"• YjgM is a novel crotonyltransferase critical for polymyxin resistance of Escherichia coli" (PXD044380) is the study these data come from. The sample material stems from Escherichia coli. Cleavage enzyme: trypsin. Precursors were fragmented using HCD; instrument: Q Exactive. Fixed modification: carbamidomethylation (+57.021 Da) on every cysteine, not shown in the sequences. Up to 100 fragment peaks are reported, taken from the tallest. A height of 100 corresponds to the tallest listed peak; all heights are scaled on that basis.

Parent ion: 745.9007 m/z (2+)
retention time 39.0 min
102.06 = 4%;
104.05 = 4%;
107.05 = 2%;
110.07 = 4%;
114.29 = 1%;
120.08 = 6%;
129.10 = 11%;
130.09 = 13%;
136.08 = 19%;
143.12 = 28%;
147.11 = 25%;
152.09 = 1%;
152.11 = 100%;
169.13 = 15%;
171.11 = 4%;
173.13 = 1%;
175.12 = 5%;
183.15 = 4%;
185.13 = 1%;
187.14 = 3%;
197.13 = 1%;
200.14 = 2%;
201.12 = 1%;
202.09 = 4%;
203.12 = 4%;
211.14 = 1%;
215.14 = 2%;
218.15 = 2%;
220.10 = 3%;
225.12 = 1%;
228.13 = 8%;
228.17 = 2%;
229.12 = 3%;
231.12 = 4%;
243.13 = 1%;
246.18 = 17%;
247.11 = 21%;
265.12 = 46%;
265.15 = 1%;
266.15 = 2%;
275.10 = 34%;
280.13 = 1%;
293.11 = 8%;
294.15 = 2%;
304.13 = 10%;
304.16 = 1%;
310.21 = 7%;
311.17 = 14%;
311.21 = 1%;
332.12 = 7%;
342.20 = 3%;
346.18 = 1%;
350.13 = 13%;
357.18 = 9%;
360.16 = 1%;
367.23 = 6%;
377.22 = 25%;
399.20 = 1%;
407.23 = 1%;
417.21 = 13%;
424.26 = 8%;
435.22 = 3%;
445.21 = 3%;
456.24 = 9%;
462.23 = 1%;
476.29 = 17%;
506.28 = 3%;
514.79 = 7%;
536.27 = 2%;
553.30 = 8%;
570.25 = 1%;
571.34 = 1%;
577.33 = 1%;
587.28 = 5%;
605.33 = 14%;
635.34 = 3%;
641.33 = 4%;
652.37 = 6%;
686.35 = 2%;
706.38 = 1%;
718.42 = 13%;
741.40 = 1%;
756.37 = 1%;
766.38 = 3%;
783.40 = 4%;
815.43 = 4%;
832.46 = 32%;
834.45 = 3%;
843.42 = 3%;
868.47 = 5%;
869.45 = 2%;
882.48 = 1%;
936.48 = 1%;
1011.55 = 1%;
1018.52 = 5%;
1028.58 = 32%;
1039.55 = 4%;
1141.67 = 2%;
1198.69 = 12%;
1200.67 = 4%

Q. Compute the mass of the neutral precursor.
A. A neutral mass of 1489.787 Da follows from (m/z − 1.00728) × 2.

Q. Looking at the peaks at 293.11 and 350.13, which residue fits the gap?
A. Difference 57.02, in line with glycine (G) (residue mass 57.02).

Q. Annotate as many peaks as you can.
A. y1 at 147.11, y2 at 246.18, y3 at 377.22, y4 at 476.29, y5 at 605.33, y6 at 718.42, y7 at 832.46, y8 at 1028.58, y8++ at 514.79, y9 at 1141.67, y9++ at 571.34, y10 at 1198.69, b2 at 293.11, b3 at 350.13, y1-H2O at 129.10, y1-NH3 at 130.09, y2-H2O at 228.17, y7-NH3 at 815.43, y8-NH3 at 1011.55, y8-NH3++ at 506.28, b2-H2O at 275.10, b3-H2O at 332.12, b4-H2O at 445.21, b5-H2O at 641.33, b7-NH3 at 869.45, b7-NH3++ at 435.22, a1 at 102.06, a2 at 265.12, int. GI-CO at 143.12, int. GI at 171.11, int. NL-CO at 200.14, int. EV-CO at 201.12, int. VM-CO at 203.12, int. LE-CO at 215.14, int. LE-H2O at 225.12, int. NL at 228.13, int. EV at 229.12, int. VM at 231.12, int. LE at 243.13, int. IK[Crotonyl] at 310.21, int. K[Crotonyl]N at 311.17, int. LEV at 342.20, int. NLE at 357.18, int. EVM at 360.16, int. GIK[Crotonyl] at 367.23, int. IK[Crotonyl]N at 424.26, int. NLEV at 456.24, int. K[Crotonyl]NLE at 553.30, imm. M at 104.05, imm. Y at 136.08

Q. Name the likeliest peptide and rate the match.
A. {"EYGIK[Crotonyl]NLEVMVK": "99%"}

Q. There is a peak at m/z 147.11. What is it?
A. Identity of m/z 147.11: y1 - the last residue (K), charge 1+.

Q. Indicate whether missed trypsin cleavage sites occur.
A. No site was missed.